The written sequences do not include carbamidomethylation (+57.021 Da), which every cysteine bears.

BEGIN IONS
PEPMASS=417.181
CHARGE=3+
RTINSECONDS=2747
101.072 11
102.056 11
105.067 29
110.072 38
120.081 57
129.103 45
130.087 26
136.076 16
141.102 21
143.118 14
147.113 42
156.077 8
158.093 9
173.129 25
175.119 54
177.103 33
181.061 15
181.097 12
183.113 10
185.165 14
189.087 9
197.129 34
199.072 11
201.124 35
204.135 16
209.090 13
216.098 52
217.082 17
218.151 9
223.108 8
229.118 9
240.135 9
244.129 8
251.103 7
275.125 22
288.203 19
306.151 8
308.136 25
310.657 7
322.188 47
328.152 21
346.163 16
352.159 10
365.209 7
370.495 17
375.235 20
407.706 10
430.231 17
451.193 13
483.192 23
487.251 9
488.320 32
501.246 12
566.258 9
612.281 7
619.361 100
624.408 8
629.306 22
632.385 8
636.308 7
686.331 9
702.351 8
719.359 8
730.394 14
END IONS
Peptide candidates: {"NGLM(+15.99)DHEDFR": "high, 99%"}
Mods: oxidation on M4; Molecular formula: C51H76N16O19S; Theoretical neutral mass: 1248.5193 Da; Matched intensity: 22%; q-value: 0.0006; From protein: Alpha-actinin-2 (ACTN2, P35609); Observed mass: 1248.521 Da; Residues the ladder does not order: N1-L3, M4-D5, E7-D8
Marked peaks: 102.056 = Imm-E | 110.072 = Imm-H | 120.081 = Imm-F | 158.093 = y1-NH3 | 175.119 = y1 | 322.188 = y2 | 352.159 = y5²⁺ | 451.193 = y7-CH4SO²⁺ | 483.192 = y7²⁺ | 566.258 = y4

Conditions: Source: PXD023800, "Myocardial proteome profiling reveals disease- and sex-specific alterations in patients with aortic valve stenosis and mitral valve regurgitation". This sample is of Homo sapiens origin. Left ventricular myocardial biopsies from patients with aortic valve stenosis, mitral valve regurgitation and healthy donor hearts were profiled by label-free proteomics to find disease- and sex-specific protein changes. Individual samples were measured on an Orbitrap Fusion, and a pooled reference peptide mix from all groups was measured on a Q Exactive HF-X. Digested with trypsin. The fragments were produced by HCD.